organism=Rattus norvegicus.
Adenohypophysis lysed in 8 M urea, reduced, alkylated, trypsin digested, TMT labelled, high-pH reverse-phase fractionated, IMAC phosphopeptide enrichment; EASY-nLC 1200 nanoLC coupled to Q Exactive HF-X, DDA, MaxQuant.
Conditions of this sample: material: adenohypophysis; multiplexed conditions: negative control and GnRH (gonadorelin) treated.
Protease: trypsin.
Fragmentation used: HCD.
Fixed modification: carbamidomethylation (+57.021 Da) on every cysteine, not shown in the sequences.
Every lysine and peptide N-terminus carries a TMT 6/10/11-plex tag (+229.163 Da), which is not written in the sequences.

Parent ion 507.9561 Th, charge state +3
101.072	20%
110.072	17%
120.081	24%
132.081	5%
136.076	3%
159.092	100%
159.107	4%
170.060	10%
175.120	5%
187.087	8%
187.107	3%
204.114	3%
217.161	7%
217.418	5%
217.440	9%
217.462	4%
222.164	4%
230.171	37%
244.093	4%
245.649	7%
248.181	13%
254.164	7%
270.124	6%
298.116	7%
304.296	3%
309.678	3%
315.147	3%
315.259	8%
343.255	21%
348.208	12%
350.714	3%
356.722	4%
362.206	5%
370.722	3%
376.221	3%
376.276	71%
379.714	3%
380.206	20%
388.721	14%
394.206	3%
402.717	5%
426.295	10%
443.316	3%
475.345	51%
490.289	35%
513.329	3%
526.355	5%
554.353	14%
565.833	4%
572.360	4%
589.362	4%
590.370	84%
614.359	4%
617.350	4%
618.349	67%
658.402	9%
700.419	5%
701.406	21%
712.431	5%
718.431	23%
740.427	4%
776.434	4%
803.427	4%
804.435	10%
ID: IM[+15.9949]QWQDVK (prob. 99%)
Molecular formula: C63[13C]8H114N14[15N]2O18S
Precursor error: +2.5 ppm
Explained intensity: 69%
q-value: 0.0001
Precursor neutral mass: 1520.846 Da
Annotation: immonium Q (101.072) | immonium W (159.092) | cleaved tag (230.171) | internal QD (244.093) | internal QW (315.147) | a1+ (315.259) | b1+ (343.255) | y4-H2O++ (350.714) | y1+ (376.276) | b2-CH4SO+ (426.295) | y2+ (475.345) | b2+ (490.289) | b3-CH4SO+ (554.353) | y3-H2O+ (572.360) | y3+ (590.370) | b3+ (618.349) | y4-H2O+ (700.419) | y4-NH3+ (701.406) | y4+ (718.431) | b4-CH4SO+ (740.427) | a4+ (776.434) | b4+ (804.435)